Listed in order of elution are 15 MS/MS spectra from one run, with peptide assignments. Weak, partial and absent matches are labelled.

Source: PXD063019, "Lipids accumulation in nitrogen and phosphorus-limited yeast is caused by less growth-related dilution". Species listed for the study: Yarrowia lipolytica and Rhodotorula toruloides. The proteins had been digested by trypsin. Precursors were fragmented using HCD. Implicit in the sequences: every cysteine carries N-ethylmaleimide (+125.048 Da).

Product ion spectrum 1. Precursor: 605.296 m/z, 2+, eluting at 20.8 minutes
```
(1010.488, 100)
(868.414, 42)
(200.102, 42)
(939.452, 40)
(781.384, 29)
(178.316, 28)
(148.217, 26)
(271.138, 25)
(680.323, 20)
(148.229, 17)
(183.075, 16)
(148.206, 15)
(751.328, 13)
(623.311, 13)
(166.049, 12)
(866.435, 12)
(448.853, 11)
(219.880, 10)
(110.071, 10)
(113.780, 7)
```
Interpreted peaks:
623.31  y7
680.32  y8 +G
781.38  y9 +T
868.41  y10 +S
939.45  y11 +A
1010.49  y12 +A
200.10  b2 +AQ
271.14  b3 +A
183.08  b2-NH3
Best match: AQAASTGFGASGGK [good, 90%]
Bond coverage: 6 of 13
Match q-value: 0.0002

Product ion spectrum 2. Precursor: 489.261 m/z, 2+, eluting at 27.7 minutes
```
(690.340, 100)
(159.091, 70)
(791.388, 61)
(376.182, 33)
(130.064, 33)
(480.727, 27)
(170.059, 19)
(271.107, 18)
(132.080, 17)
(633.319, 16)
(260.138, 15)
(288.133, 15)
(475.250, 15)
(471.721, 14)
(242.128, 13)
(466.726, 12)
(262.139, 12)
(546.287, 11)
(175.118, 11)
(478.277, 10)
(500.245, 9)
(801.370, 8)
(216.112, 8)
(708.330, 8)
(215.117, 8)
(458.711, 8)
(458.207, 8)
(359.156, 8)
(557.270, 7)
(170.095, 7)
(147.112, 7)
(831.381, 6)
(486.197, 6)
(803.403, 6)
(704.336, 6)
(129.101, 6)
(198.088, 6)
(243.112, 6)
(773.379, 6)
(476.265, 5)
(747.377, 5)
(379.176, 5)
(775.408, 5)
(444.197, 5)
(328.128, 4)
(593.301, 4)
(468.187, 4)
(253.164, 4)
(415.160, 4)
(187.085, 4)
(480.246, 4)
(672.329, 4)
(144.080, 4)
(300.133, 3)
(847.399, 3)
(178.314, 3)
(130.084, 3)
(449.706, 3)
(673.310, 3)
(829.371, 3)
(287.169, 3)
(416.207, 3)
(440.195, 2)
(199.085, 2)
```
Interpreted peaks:
175.12  y1 +R
478.28  y4 +GFV
593.30  y5 +D
708.33  y6 +D
500.25  b4
557.27  b5 +G
704.34  b6 +F
803.40  b7 +V
847.40  y7-NH3
253.16  b2-NH3
775.41  a7
Best match: LRDDGFVR [good, 90%]
Bond coverage: 6 of 7
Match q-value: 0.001
Organism: Rhodotorula toruloides

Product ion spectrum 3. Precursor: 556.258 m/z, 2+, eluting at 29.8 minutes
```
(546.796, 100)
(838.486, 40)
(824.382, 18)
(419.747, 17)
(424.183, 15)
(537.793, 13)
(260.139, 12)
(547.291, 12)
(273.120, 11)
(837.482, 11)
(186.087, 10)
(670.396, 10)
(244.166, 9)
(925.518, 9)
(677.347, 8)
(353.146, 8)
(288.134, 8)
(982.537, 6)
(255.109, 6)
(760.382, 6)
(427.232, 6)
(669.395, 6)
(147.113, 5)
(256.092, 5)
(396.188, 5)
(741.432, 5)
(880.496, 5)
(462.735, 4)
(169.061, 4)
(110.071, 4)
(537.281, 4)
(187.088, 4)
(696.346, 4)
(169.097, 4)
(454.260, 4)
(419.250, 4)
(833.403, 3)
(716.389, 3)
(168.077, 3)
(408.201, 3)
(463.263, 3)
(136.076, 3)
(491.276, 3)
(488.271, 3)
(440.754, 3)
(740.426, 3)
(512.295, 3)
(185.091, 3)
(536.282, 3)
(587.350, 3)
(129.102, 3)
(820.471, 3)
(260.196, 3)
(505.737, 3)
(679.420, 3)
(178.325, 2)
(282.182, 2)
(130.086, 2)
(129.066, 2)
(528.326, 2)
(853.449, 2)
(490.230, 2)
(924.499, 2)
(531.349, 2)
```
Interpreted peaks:
147.11  y1 +K
260.20  y2 +I
677.35  y6
824.38  y7 +M[Oxidation]
505.74  y8^2 +W
288.13  b2 +TW
129.10  y1-H2O
130.09  y1-NH3
760.38  y7-CH4SO
260.14  a2
Best match: TWM[Oxidation]TSNDIK [good, 90%]
Bond coverage: 5 of 8
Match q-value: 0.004
Likely also present: QGSPALPAGSPK (2+, m/z 555.30): b2 186.09, y2 244.17, b3 273.12, y7 669.40, y8 740.43, y9 837.48

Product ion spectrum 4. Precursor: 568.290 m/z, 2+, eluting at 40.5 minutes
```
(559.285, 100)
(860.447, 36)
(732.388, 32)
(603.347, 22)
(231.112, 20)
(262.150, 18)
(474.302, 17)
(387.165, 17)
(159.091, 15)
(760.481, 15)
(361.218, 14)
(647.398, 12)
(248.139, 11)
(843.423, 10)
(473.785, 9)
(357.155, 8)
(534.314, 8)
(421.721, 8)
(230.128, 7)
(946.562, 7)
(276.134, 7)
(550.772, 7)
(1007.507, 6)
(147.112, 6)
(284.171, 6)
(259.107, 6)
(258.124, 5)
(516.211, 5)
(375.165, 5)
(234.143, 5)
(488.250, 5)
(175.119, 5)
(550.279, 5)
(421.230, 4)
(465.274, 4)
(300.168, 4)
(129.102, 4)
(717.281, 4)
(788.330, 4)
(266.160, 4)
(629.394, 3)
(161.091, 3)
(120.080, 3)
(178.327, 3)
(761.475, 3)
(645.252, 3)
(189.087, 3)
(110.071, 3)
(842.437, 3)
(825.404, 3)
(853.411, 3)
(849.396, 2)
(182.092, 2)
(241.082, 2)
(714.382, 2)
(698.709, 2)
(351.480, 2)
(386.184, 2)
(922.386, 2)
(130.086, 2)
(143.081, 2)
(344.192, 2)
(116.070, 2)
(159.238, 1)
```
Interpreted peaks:
175.12  y1 +R
262.15  y2 +S
361.22  y3 +V
474.30  y4 +L
603.35  y5 +E
732.39  y6 +E
860.45  y7 +Q
1007.51  y8 +F
276.13  b2 +QF
344.19  y3-NH3
714.38  y6-H2O
842.44  y7-H2O
843.42  y7-NH3
421.72  y7-H2O^2
258.12  b2-H2O
259.11  b2-NH3
386.18  b3-H2O
387.17  b3-NH3
516.21  b4-NH3
645.25  b5-NH3
248.14  a2
559.29  p-H2O^2
120.08  immonium F
Best match: QFQEELVSR [firm, 99%]
Bond coverage: 8 of 8
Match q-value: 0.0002

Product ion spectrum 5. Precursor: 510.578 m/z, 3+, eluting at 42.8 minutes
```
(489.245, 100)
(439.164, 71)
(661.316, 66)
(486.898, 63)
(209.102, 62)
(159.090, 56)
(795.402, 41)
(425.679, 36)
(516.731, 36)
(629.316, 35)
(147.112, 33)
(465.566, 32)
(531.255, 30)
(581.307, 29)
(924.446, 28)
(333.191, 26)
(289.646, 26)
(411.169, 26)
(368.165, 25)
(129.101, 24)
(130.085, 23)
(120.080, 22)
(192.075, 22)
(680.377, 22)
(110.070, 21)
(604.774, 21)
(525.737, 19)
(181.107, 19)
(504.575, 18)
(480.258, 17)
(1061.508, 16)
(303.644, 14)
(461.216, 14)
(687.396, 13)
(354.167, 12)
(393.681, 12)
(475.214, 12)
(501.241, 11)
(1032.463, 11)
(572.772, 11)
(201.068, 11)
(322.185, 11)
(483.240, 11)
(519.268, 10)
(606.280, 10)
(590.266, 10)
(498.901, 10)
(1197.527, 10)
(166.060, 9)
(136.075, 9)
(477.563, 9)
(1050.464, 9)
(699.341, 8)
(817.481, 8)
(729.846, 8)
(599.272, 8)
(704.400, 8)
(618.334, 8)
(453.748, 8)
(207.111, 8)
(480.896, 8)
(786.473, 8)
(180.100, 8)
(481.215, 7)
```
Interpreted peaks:
147.11  y1 +K
333.19  y2 +W
480.26  y3 +F
581.31  y4 +T
680.38  y5 +V
795.40  y6 +D
924.45  y7 +E
1061.51  y8 +H
531.26  y8^2
604.77  y9^2 +M[Oxidation]
661.32  y10^2 +L
729.85  y11^2 +H
486.90  y11^3
209.10  b2 +AH
322.19  b3 +L
606.28  b5 +M[Oxidation]H
303.64  b5^2
368.17  b6^2 +E
425.68  b7^2 +D
475.21  b8^2 +V
1050.46  b9 +T
525.74  b9^2
1197.53  b10 +F
599.27  b10^2
129.10  y1-H2O
130.09  y1-NH3
572.77  y9-CH4SO^2
629.32  y10-CH4SO^2
1032.46  b9-H2O
516.73  b9-H2O^2
590.27  b10-H2O^2
181.11  a2
489.25  p-CH4SO^3
504.58  p-H2O^3
110.07  immonium H
120.08  immonium F
159.09  immonium W
Best match: AHLM[Oxidation]HEDVTFWK [firm, 99%]
Bond coverage: 11 of 11
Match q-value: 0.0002

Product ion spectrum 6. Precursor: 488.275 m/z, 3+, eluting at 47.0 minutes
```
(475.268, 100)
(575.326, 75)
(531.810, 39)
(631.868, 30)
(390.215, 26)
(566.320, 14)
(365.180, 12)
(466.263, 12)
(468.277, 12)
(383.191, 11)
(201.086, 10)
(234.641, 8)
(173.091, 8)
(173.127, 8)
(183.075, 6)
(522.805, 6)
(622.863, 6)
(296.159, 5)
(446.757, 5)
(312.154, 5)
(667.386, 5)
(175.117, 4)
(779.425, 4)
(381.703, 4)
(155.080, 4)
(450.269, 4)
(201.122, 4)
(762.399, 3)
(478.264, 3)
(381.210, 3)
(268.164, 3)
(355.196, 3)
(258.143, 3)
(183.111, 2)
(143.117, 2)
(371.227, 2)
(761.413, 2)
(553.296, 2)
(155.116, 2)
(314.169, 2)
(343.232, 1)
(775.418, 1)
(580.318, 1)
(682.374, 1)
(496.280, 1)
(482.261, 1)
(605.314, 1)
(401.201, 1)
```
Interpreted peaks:
175.12  y1 +R
468.28  y3 +HR
234.64  y3^2
682.37  y5 +VD
779.43  y6 +P
390.22  y6^2
446.76  y7^2 +I
475.27  y8^2 +G
531.81  y9^2 +I
575.33  y10^2 +S
631.87  y11^2 +L
667.39  y12^2 +A
201.09  b2 +EA
314.17  b3 +L
401.20  b4 +S
450.27  y3-H2O
761.41  y6-H2O
762.40  y6-NH3
381.21  y6-H2O^2
381.70  y6-NH3^2
466.26  y8-H2O^2
522.81  y9-H2O^2
566.32  y10-H2O^2
622.86  y11-H2O^2
183.08  b2-H2O
296.16  b3-H2O
383.19  b4-H2O
496.28  b5-H2O
553.30  b6-H2O
173.09  a2
173.13  internal-LS-CO
183.11  internal-LS-H2O
201.12  internal-LS
258.14  internal-SIG
268.16  internal-GIP
312.15  internal-PVD
371.23  internal-LSIG
605.31  internal-PVDHR
Best match: EALSIGIPVDHRR [firm, 99%]
Bond coverage: 10 of 12
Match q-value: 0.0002

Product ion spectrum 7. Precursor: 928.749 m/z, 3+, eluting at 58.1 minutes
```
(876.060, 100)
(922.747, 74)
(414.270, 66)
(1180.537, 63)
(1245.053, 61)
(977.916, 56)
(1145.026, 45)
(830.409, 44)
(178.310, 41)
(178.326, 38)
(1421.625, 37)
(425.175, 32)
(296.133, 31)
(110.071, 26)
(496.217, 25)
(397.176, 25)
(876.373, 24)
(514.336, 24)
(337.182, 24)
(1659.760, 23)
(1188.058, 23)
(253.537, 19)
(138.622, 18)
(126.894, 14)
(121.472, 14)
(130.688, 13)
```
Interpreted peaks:
830.41  y7
1421.63  y11
1145.03  y19^2
1180.54  y20^2 +A
1245.05  y21^2 +E
876.06  y22^3 +H
296.13  b3 +ASH
425.18  b4 +E
496.22  b5 +A
977.92  b17^2
922.75  p-H2O^3
110.07  immonium H
Best match: ASHEANSVSELTHSCFEPNNQMVK [tentative, 60%] or anything else [tentative, 40%]

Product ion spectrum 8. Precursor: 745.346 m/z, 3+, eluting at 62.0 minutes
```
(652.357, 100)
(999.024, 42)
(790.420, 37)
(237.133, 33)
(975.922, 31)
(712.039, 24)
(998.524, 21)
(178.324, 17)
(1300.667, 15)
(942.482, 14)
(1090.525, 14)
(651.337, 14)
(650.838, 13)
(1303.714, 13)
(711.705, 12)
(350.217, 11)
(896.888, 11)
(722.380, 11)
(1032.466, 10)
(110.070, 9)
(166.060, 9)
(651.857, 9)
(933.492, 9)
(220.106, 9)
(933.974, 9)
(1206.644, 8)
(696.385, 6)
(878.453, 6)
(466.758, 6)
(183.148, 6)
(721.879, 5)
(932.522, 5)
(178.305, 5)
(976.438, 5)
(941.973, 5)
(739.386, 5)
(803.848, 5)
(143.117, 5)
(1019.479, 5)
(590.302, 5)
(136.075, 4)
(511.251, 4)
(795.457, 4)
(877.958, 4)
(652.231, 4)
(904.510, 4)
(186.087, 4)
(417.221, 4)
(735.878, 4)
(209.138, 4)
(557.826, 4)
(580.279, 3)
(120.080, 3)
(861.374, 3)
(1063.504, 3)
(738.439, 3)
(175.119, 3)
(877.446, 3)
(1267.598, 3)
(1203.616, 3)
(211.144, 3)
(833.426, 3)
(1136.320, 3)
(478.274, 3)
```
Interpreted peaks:
1063.50  y9
1267.60  y11 +GF
803.85  y14^2 +SHD
861.37  y15^2 +D
896.89  y16^2 +A
975.92  y18^2 +SA
1032.47  y19^2 +I
143.12  a2
110.07  immonium H
120.08  immonium F
136.08  immonium Y
Best match: GLISAADSHDGFSSESYSYLK [good, 90%]
Bond coverage: 7 of 20
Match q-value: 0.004
Likely also present: VHLQFLGHPIANDPIYQNR (3+, m/z 744.73): y1 175.12, b2 237.13, b3 350.22, y3 417.22, y6 790.42, b7 795.46, y9 1090.53, y10 1203.62, y11 1300.67

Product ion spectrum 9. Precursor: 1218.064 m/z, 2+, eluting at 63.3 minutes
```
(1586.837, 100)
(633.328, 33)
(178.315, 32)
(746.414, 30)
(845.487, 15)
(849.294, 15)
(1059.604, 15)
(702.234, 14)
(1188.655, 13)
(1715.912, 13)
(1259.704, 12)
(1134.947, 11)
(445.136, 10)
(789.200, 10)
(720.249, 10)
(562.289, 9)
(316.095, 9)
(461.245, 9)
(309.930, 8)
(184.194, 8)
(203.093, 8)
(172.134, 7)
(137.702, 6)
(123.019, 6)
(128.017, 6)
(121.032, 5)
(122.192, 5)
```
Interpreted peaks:
461.25  y5
562.29  y6 +T
633.33  y7 +A
746.41  y8 +I
845.49  y9 +V
1059.60  y11 +TL
1188.66  y12 +E
1259.70  y13 +A
1586.84  y16 +PET
720.25  b6
849.29  b7 +E
316.10  b3-H2O
445.14  b4-H2O
702.23  b6-H2O
Best match: EGM[Oxidation]EQEEPETAETLVIATGASAR [good, 90%]
Bond coverage: 10 of 22
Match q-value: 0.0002

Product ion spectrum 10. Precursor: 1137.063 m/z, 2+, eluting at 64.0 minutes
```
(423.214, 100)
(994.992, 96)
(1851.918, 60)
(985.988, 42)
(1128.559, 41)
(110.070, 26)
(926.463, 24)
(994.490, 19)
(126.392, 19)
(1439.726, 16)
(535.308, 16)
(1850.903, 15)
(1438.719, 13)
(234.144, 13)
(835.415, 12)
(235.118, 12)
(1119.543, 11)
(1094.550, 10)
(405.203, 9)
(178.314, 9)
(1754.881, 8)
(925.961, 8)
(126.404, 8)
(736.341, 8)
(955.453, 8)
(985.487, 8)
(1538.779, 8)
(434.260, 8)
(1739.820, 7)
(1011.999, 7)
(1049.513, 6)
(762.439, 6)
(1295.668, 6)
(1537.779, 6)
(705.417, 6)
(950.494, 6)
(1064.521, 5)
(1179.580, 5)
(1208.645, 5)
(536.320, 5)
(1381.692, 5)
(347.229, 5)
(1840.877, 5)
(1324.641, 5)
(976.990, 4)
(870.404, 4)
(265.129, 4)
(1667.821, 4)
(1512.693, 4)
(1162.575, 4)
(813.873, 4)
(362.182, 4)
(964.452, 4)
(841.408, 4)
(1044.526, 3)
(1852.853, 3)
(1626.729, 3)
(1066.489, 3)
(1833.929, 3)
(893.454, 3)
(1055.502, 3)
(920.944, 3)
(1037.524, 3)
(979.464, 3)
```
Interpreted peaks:
234.14  y2 +SK
347.23  y3 +I
434.26  y4 +S
535.31  y5 +T
705.42  y7 +GI
762.44  y8 +G
950.49  y10 +GM
1037.52  y11 +S
1094.55  y12 +G
1381.69  y15 +SSL
1438.72  y16 +G
1537.78  y17 +V
1850.90  y20 +PSE
925.96  y20^2
994.49  y21^2 +H
423.21  b3 +WVH
736.34  b6 +PSE
835.42  b7 +V
979.46  b9 +GS
1066.49  b10 +S
1179.58  b11 +L
985.49  y21-H2O^2
985.99  y21-NH3^2
405.20  b3-H2O
1128.56  p-NH3^2
235.12  internal-HP
110.07  immonium H
1439.73  y16 isotope
1538.78  y17 isotope
Best match: WVHPSEVGSSLGSGMGGITSISK [firm, 99%]
Bond coverage: 16 of 22
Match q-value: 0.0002

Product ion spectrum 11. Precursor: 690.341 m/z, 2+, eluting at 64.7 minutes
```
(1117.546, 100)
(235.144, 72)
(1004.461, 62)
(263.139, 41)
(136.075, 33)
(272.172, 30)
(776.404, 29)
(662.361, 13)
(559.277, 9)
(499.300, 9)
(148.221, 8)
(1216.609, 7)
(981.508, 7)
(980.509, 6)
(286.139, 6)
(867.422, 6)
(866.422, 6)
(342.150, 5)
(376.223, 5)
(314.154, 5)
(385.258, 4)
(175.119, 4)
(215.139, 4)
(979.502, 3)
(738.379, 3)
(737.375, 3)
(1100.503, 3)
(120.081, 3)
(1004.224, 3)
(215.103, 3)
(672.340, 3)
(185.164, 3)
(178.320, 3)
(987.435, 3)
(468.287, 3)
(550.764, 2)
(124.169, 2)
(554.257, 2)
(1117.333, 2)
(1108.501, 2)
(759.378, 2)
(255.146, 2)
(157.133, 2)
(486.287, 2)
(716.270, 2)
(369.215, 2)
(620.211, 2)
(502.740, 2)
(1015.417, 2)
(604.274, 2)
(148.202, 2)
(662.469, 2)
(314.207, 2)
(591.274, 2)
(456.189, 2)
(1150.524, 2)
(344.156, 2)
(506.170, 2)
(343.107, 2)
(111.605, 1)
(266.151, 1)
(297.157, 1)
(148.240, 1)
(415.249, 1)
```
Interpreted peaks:
175.12  y1 +R
272.17  y2 +P
385.26  y3 +I
499.30  y4 +N
662.36  y5 +Y
776.40  y6 +N
1004.46  y7 +C
1117.55  y8 +L
559.28  y8^2
1216.61  y9 +V
263.14  b2 +YV
376.22  b3 +L
604.27  b4 +C
255.15  y2-NH3
759.38  y6-NH3
987.44  y7-NH3
550.76  y8-NH3^2
235.14  a2
314.15  internal-LC-CO
342.15  internal-LC
343.11  internal-CN
456.19  internal-LCN
506.17  internal-CNY
620.21  internal-CNYN
136.08  immonium Y
Best match: YVLCNYNIPR [firm, 99%]
Bond coverage: 9 of 9
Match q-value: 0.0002

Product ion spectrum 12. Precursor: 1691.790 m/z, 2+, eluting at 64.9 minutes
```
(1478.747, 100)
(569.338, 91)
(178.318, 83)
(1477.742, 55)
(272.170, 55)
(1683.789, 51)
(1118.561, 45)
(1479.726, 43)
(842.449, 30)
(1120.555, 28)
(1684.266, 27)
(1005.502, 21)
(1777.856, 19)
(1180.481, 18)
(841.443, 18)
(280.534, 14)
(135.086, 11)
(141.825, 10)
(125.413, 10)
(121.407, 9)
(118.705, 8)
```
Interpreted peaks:
272.17  y2 +PR
569.34  y5 +PSL
841.44  y8 +GSQ
1118.56  y10 +NY
1477.74  y13 +PYV
Best match: QGSSANSSTNSIDEQTGQLPYVNYGSQPSLPR [tentative, 60%] or anything else [tentative, 40%]

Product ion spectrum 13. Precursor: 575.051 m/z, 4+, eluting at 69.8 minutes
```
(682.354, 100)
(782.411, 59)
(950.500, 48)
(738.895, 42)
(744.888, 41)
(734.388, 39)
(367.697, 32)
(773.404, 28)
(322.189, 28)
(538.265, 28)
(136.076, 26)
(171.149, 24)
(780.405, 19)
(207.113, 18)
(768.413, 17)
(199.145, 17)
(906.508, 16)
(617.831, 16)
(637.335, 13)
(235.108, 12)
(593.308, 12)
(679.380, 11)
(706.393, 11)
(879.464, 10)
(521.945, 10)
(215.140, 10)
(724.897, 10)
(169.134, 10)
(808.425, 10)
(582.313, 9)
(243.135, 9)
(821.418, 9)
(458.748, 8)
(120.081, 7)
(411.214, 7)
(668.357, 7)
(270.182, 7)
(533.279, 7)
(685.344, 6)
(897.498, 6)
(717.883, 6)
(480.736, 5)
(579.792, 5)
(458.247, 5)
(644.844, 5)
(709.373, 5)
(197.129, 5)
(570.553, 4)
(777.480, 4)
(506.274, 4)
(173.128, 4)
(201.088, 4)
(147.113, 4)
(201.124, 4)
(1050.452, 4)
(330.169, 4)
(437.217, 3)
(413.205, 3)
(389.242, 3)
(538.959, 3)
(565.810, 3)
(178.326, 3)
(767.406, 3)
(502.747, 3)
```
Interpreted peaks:
322.19  y2 +FR
437.22  y3 +D
538.27  y4 +T
637.34  y5 +V
734.39  y6 +P
367.70  y6^2
821.42  y7 +S
411.21  y7^2
582.31  b9^2
617.83  b10^2 +A
682.35  b11^2 +E
738.90  b12^2 +L
782.41  b13^2 +S
521.95  b13^3
458.75  y8-H2O^2
773.40  b13-H2O^2
570.55  p-H2O^4
169.13  internal-PV-CO
173.13  internal-LS-CO
197.13  internal-PV
201.09  internal-AE
201.12  internal-LS
207.11  internal-YA-CO
235.11  internal-YA
413.21  internal-PVTD
120.08  immonium F
136.08  immonium Y
Best match: RWYAGRPLYAELSPVTDFR [firm, 99%]
Bond coverage: 9 of 18
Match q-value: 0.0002
Organism: Rhodotorula toruloides
Likely also present: LESLLSSFPR (2+, m/z 574.82): b2 243.14, b3 330.17, y4 506.27, y5 593.31, y6 706.39, y8 906.51

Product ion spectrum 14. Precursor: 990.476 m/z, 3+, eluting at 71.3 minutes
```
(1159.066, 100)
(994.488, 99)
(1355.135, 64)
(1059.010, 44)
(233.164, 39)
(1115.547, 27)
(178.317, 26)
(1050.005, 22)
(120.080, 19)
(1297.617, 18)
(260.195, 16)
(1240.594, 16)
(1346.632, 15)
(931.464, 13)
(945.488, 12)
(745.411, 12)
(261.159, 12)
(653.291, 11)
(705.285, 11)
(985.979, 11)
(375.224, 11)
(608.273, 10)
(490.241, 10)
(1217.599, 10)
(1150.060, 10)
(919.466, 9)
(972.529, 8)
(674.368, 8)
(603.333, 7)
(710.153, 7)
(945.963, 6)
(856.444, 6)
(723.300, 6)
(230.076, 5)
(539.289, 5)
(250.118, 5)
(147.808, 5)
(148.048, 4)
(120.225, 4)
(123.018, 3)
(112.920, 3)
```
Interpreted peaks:
260.20  y2 +LK
375.22  y3 +D
603.33  y5 +LD
674.37  y6 +A
745.41  y7 +A
945.49  y9 +AE
1217.60  y12 +GSQ
1346.63  y13 +E
945.96  y18^2
994.49  y19^2 +P
1059.01  y20^2 +E
1115.55  y21^2 +I
1159.07  y22^2 +S
1297.62  y24^2 +NY
1355.14  y25^2 +D
261.16  b2 +FI
653.29  b5 +DNY
1240.59  b23^2
856.44  y8-H2O
985.98  y19-NH3^2
1050.01  y20-H2O^2
1150.06  y22-H2O^2
723.30  b6-NH3
233.16  a2
230.08  internal-DN
120.08  immonium F
Best match: FIDNYSIEPGRAPYEGSQAEAALDDLK [firm, 99%]
Bond coverage: 16 of 26
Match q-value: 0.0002

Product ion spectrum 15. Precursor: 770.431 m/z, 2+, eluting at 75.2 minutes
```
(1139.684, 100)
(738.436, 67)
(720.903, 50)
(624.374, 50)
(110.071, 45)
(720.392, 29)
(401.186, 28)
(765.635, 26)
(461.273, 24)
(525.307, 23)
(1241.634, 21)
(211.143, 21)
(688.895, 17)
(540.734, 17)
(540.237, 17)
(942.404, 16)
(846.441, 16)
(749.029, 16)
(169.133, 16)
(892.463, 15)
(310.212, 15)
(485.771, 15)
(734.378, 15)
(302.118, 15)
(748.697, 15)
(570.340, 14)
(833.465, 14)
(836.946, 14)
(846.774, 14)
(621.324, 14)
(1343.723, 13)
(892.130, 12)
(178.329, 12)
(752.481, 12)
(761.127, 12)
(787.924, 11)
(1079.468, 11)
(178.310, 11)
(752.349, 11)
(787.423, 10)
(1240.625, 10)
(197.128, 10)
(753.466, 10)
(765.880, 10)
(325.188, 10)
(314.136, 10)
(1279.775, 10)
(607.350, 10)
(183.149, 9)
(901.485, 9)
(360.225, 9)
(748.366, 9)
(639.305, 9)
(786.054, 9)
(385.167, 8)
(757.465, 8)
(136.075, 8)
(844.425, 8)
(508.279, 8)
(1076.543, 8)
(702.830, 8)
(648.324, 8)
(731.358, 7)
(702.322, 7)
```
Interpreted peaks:
757.47  y6
1139.68  y10
570.34  y10^2
1343.72  y12 +GM[Oxidation]
720.90  y13^2 +P
197.13  b2 +VP
401.19  b4 +GM[Oxidation]
688.90  y13-CH4SO^2
169.13  a2
738.44  p-CH4SO^2
302.12  internal-PGM[Oxidation]
Best match: VPGM[Oxidation]PTAIENIILR [good, 90%]
Bond coverage: 4 of 13
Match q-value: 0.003